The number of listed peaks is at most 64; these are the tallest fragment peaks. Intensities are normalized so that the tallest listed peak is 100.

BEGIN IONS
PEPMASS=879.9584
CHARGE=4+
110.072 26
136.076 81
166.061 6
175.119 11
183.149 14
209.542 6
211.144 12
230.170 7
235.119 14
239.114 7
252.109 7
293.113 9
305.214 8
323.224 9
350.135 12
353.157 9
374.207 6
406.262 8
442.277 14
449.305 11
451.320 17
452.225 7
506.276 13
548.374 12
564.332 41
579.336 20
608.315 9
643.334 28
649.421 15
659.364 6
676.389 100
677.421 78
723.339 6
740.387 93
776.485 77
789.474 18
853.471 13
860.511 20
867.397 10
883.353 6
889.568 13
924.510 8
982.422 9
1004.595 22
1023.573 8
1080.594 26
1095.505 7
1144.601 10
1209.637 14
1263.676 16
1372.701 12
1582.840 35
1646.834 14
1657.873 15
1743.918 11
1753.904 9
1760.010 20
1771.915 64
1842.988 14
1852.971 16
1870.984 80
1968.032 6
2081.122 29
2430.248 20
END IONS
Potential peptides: {"[+304.2071]-TTGIVLDSGDGVTHNVPIYEGYALPHAIM[+15.9949]R": 0.99}
Calculated mass: 3515.8043 Da
Precursor error: +0.0 ppm
Bonds covered: 20 of 29
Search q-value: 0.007
Residues the ladder does not order: T2-G3, S8-D10, G11-H14, Y19-E20, A27-M29
Identified fragments: [(175.119, "y1"), (506.276, "y4"), (643.334, "y5"), (740.387, "y6"), (853.471, "y7"), (924.510, "y8"), (1144.601, "y10"), (1646.834, "y14"), (406.262, "b1"), (564.332, "b3"), (677.421, "b4"), (776.485, "b5"), (889.568, "b6"), (1004.595, "b7"), (1263.676, "b10"), (1657.873, "b14"), (1771.915, "b15"), (1870.984, "b16"), (1968.032, "b17"), (2081.122, "b18"), (2430.248, "b21"), (442.277, "y4-CH4SO"), (579.336, "y5-CH4SO"), (676.389, "y6-CH4SO"), (789.474, "y7-CH4SO"), (860.511, "y8-CH4SO"), (1023.573, "y9-CH4SO"), (1080.594, "y10-CH4SO"), (1209.637, "y11-CH4SO"), (1372.701, "y12-CH4SO"), (1582.840, "y14-CH4SO"), (1753.904, "b15-H2O"), (1852.971, "b16-H2O"), (649.421, "a4"), (1743.918, "a15"), (1842.988, "a16"), (183.149, "PI-CO internal"), (211.144, "PI internal"), (235.119, "PH internal"), (239.114, "TH internal"), (252.109, "HN internal"), (293.113, "YE internal"), (350.135, "YEG internal"), (353.157, "THN internal"), (374.207, "PIY internal"), (452.225, "VTHN internal"), (723.339, "PIYEGY internal"), (110.072, "immonium H"), (136.076, "immonium Y"), (305.214, "intact tag")]

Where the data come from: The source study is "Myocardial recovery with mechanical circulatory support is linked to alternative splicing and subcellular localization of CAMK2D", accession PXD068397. The origin of the sample is Homo sapiens. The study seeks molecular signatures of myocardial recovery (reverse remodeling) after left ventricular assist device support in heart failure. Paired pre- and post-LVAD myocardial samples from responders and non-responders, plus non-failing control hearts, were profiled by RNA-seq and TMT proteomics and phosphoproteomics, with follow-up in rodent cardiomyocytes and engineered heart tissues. Proteolysis: trypsin. MS instrument: Q Exactive HF-X. Peaks come from MaxQuant's processed lists, in which most multiply charged fragments are given as 1+.